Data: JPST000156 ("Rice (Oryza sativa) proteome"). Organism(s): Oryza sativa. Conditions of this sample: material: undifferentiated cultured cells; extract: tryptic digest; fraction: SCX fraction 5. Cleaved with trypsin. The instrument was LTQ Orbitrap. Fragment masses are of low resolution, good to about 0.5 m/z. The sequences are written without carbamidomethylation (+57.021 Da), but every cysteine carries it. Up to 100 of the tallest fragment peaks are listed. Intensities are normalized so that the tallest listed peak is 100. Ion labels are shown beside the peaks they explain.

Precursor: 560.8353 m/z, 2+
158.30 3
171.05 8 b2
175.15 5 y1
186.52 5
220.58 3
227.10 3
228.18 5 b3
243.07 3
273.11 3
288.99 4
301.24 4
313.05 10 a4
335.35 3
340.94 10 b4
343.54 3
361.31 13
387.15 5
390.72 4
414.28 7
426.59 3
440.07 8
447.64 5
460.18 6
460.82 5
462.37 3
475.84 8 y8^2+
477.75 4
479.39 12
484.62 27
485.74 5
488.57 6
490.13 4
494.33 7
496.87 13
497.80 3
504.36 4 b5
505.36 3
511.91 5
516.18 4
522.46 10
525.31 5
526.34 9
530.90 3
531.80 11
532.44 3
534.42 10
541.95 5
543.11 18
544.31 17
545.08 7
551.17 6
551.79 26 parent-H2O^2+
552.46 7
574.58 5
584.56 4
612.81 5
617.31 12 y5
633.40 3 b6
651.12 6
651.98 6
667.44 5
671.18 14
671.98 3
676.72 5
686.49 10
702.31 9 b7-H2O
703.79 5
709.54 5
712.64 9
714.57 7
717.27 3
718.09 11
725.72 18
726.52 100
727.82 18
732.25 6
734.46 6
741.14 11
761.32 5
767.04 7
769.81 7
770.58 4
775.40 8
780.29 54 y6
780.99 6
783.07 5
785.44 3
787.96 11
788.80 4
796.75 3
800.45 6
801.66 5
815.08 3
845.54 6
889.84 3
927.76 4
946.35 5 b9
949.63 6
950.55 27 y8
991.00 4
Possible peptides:
* GIGIYESIIR | 98%
Modifications: none | Bond coverage: 6 of 9 | Observed mass: 1119.656 Da | Order not shown by the fragments: G1-I2, S7-I9